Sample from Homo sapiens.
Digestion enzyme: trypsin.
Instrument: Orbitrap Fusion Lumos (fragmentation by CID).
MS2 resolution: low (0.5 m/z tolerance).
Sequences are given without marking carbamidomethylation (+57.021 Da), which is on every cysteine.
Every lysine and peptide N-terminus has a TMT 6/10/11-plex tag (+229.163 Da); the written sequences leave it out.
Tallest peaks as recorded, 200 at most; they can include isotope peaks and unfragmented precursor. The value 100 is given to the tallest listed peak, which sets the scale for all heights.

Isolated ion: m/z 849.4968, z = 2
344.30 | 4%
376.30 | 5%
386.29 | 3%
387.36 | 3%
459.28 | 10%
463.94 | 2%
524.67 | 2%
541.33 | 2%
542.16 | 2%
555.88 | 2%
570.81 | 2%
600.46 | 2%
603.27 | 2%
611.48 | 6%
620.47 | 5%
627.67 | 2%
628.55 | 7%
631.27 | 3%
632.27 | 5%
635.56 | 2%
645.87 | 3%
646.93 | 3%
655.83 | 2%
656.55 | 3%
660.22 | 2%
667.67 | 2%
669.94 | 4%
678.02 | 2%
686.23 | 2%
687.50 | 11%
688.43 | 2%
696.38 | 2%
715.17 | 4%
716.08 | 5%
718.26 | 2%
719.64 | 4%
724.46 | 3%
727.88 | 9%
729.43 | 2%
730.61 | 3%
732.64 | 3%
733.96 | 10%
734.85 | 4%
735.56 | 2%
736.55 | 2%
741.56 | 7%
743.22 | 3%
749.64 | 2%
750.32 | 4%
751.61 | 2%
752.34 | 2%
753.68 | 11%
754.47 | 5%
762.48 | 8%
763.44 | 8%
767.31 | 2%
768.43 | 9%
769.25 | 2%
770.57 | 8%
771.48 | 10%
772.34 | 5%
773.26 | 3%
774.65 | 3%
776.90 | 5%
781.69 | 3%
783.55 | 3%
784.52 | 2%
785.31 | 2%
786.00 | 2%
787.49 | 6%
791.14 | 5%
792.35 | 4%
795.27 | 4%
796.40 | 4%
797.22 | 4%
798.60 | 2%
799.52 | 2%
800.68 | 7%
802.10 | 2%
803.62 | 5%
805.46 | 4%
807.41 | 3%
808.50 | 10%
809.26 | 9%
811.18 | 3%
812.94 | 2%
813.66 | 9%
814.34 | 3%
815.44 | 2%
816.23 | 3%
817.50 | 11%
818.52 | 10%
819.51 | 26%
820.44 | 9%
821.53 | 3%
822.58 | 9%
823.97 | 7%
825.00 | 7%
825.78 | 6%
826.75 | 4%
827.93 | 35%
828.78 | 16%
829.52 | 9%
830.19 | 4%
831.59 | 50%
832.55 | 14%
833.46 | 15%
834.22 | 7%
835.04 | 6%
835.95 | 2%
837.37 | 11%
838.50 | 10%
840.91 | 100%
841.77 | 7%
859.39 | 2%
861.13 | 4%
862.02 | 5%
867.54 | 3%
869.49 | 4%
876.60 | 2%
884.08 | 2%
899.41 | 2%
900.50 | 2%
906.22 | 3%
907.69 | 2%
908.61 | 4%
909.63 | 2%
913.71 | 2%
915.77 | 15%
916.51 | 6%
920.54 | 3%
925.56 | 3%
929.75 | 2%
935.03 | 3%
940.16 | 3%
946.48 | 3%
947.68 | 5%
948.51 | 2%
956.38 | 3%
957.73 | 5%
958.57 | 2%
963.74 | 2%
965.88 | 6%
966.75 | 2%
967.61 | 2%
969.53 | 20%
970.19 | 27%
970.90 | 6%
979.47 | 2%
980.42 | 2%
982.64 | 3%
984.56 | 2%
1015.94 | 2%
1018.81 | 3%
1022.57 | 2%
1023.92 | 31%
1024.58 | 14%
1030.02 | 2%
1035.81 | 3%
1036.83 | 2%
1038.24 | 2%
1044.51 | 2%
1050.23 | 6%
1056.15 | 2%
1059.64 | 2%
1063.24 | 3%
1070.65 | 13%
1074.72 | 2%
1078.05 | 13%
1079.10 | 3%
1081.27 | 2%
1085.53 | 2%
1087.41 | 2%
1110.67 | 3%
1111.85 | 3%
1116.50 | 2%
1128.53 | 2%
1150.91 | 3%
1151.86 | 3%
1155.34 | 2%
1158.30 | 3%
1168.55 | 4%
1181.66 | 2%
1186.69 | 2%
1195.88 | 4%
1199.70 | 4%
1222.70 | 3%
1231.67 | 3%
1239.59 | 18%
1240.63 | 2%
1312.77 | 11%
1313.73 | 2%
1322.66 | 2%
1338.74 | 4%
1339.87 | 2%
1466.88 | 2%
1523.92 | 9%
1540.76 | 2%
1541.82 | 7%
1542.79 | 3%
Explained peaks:
  386.29 b1
  459.28 y4
  628.55 b3
  724.46 b4-NH3
  733.96 b10^2
  741.56 b4
  762.48 b11^2
  829.52 y7
  840.91 precursor-H2O^2
  869.49 b5
  982.64 b6
  1070.65 y9
  1110.67 b7
  1199.70 y10
  1222.70 b8-NH3
  1239.59 b8
  1240.63 b8+i
  1312.77 y11
  1313.73 y11+i
  1338.74 b9
  1339.87 b9+i
  1466.88 b10
  1523.92 b11
Best candidate: RLELQLQEVQGR
Confidence: 0.99
Mods: only the fixed ones; Formula: C70[13C]4H129N22[15N]O22; Explained intensity: 21%; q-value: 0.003; Source protein: Myosin-14 (MYH14, Q7Z406); Organism: Homo sapiens; Observed mass: 1696.979 Da; Order not shown by the fragments: none